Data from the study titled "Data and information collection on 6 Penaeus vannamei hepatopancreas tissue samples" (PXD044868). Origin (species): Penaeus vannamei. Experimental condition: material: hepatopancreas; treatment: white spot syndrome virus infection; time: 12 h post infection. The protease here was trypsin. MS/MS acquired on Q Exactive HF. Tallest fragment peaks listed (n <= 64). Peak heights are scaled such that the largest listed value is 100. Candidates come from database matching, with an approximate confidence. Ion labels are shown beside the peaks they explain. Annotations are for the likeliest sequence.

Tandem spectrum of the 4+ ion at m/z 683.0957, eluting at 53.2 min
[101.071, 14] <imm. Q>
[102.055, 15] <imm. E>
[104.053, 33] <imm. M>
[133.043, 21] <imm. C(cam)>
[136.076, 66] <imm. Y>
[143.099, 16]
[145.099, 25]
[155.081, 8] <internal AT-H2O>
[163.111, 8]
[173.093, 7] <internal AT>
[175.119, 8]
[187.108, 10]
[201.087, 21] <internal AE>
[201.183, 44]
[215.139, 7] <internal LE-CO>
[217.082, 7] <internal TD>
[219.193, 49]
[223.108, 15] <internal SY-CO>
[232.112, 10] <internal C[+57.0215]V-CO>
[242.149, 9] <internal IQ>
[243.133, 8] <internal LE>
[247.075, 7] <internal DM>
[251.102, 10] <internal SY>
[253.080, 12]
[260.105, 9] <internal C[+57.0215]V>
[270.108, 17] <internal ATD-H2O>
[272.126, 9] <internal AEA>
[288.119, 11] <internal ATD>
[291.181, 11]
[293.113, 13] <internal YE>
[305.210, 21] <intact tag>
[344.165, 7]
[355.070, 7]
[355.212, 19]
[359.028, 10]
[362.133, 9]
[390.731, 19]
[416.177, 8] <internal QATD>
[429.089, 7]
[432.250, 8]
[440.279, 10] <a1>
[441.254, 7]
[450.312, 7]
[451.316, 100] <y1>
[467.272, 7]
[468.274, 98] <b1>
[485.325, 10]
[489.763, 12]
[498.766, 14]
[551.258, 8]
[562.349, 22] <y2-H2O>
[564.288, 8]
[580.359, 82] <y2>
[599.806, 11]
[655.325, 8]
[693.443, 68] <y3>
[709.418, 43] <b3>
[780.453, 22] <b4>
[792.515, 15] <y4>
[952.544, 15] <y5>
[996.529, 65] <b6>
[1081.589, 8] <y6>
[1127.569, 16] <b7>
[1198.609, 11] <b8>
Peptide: [+304.2054]-YIQATDMAEASYEC[+57.0215]VLEK[+304.2054] - secure
Bonds covered: 12 of 17; Protein match: Cofilin/actin-depolymerizing factor (C7M84_014722, A0A3R7Q305); Location: 124-141; Order taken from the database: I2-Q3, T5-D6, E9-Y12